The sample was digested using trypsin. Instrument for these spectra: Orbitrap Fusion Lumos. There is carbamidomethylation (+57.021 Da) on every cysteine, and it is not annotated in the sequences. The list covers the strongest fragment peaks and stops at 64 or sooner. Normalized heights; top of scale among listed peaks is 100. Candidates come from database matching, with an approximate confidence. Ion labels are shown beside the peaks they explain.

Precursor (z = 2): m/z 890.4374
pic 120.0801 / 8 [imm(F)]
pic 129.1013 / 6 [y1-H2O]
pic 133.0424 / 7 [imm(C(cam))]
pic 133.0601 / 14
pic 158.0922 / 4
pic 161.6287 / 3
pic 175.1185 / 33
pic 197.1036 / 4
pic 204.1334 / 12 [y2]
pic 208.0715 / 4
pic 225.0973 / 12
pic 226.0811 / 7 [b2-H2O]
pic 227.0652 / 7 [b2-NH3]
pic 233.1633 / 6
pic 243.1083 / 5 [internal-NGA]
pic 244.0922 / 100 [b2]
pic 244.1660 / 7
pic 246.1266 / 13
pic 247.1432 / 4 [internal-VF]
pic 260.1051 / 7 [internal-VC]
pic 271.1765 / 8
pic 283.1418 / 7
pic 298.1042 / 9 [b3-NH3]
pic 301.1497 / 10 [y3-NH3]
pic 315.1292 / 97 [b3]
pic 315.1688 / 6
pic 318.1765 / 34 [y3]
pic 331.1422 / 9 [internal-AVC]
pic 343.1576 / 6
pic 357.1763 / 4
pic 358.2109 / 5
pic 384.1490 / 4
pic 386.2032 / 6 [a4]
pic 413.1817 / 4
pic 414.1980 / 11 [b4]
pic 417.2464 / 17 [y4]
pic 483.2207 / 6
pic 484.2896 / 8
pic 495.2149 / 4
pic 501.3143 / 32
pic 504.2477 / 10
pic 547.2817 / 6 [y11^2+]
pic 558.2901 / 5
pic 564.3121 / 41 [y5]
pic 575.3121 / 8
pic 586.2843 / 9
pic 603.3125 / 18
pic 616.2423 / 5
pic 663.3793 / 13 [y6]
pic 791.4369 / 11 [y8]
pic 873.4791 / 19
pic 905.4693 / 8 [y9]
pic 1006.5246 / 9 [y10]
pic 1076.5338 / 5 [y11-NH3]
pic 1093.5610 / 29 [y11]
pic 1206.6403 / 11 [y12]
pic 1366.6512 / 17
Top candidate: DQAVCISTNGAVFVNGK, confident
Modifications: only the fixed ones | Explained intensity: 63% | Bond coverage: 13 of 16 | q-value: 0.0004 | Precursor neutral mass: 1778.860 Da